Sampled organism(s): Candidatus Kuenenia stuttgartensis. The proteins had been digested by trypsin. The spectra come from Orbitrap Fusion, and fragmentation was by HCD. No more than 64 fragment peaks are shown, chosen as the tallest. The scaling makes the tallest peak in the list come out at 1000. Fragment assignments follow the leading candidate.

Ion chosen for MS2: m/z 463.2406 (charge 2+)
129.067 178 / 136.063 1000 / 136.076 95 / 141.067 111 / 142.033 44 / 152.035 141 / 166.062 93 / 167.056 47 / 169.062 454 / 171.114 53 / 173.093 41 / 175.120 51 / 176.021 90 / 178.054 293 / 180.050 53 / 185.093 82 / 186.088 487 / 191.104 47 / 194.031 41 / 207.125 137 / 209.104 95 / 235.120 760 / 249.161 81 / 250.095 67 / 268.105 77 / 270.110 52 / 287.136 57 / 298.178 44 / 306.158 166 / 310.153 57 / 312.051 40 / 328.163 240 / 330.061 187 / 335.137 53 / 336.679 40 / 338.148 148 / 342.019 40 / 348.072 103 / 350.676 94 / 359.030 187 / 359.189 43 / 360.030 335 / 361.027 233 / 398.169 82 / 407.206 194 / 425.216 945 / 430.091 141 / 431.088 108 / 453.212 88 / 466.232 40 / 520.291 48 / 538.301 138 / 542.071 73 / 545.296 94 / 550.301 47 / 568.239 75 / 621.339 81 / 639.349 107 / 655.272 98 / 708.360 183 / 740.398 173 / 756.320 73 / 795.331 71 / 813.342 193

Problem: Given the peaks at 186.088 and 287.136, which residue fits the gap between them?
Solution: The separation is 101.048, consistent with threonine (T) at residue mass 101.048.

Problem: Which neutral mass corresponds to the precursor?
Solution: Mass (neutral) 924.467 Da, computed as (m/z − 1.00728) × 2.

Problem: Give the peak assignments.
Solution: 191.10: y2; 328.16: y3; 425.22: y4; 538.30: y5; 639.35: y6; 740.40: y7; 186.09: b2; 287.14: b3; 173.09: y2-H2O; 310.15: y3-H2O; 407.21: y4-H2O; 520.29: y5-H2O; 621.34: y6-H2O; 169.06: b2-NH3; 270.11: b3-NH3; 359.19: b7-H2O^2+; 306.16: internal-PHA

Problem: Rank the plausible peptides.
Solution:
#1 GQTTLPHAT | 0.99

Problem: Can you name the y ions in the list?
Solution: y2, y3, y4, y5, y6 and y7.

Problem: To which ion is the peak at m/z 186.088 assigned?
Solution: You are looking at b2 at m/z 186.088, which corresponds to the first 2 residues (GQ), charge 1+.

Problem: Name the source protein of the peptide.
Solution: S-layer protein (KsCSTR_09970, A0A6G7GLF5, Kuenenia stuttgartiensis), residues 101 to 109.

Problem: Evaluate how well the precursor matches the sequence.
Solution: The theoretical m/z is 463.2405, which gives an error of +0.2 ppm.